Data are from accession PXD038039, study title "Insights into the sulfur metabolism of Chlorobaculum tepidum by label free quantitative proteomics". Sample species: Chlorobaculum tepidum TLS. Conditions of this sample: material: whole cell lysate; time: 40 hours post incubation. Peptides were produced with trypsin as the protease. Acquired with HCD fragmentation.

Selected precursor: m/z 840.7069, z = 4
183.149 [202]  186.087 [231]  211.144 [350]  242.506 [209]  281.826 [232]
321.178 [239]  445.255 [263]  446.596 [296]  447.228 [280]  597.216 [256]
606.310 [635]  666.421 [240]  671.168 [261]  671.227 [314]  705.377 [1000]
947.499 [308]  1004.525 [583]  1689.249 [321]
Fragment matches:
ion	m/z
y3+	321.178
y6+	606.310
y7+	705.377
y9+	947.499
y10+	1004.525
internal-PL-CO	183.149
internal-PL	211.144
Proposed peptide: AKPLILEPIYSLTVQTPDQFTGEIVGDISSK - 0.60
Precursor neutral mass: 3358.798 Da